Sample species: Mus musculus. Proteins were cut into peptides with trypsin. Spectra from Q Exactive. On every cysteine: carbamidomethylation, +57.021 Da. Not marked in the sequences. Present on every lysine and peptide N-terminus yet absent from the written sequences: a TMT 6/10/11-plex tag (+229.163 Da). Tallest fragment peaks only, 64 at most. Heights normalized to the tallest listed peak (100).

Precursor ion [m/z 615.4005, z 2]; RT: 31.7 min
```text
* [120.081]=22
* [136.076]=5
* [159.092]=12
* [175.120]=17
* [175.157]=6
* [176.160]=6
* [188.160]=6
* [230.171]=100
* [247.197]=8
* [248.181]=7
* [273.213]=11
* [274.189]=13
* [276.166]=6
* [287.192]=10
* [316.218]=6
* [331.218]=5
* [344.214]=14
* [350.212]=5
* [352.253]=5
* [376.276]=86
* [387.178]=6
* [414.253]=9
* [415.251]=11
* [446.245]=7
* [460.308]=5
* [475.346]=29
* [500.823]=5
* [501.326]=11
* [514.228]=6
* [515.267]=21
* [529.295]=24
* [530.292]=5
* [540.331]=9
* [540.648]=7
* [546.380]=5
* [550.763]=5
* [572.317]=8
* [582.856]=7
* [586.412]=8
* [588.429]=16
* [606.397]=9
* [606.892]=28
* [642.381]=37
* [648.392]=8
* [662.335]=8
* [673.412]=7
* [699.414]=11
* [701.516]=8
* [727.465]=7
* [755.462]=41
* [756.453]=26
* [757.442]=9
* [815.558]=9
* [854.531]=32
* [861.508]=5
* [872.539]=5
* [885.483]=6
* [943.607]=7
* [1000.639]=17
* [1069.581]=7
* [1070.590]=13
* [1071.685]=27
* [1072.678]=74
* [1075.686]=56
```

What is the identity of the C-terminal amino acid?
The residue is lysine (K).

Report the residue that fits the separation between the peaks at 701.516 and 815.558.
Here the gap is 114.042, a match for asparagine (N) with its residue mass of 114.043.

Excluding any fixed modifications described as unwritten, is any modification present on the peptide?
No modifications to list.

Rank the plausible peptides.
GGANLLVK, probability 0.99

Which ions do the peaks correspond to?
whole tag (230.171), b1+ (287.192), a2+ (316.218), b2+ (344.214), y1+ (376.276), b3+ (415.251), y2+ (475.346), b4+ (529.295), y3+ (588.429), prec-H2O++ (606.397), prec-NH3++ (606.892), b5+ (642.381), y4+ (701.516), a6+ (727.465), b6+ (755.462), y5+ (815.558), b7+ (854.531)

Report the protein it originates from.
Sodium channel protein type 1 subunit alpha (Scn1a, A2APX8), residues 1949 to 1956.